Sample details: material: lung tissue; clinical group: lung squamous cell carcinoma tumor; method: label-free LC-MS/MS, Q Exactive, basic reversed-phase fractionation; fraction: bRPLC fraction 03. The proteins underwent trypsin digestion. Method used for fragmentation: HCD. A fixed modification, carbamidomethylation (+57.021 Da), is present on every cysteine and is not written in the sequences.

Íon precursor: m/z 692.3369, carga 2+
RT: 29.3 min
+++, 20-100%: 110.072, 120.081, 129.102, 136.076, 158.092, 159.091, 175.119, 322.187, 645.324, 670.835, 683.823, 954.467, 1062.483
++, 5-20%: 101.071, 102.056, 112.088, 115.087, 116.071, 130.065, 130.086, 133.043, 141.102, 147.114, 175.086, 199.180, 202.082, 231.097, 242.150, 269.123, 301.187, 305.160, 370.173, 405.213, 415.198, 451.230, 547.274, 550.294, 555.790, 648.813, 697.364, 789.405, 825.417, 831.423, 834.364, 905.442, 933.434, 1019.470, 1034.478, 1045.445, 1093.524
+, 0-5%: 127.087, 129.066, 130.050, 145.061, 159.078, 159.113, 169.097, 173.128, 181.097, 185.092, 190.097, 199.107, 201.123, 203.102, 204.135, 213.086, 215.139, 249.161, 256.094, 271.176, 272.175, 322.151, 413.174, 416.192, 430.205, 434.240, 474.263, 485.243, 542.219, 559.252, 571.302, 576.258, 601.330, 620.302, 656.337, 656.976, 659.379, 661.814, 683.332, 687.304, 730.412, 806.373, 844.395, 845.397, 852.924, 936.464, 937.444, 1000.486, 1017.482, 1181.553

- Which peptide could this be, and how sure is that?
  - (carb)-TEREQFVEFR [secure]

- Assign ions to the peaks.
  101.071 -> immonium Q; 102.056 -> immonium E; 112.088 -> immonium R-NH3; 120.081 -> immonium F; 145.061 -> b1; 158.092 -> y1-NH3; 175.119 -> y1; 256.094 -> b2-H2O; 305.160 -> y2-NH3; 322.187 -> y2; 413.174 -> b3-NH3; 430.205 -> b3; 451.230 -> y3; 542.219 -> b4-NH3; 547.274 -> y8-NH3++; 550.294 -> y4; 555.790 -> y8++; 559.252 -> b4; 620.302 -> y9++; 683.332 -> precursor-H2O++; 683.823 -> precursor-NH3++; 687.304 -> b5; 697.364 -> y5; 806.373 -> a6; 825.417 -> y6; 834.364 -> b6; 905.442 -> a7; 933.434 -> b7; 936.464 -> y7-H2O; 937.444 -> y7-NH3; 954.467 -> y7; 1045.445 -> b8-NH3; 1062.483 -> b8; 1093.524 -> y8-NH3

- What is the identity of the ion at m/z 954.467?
  Identity of m/z 954.467: y7 - the last 7 residues (EQFVEFR), charge 1+.

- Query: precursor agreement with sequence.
  Compared with the calculated m/z (692.3362), the error amounts to +1.0 ppm.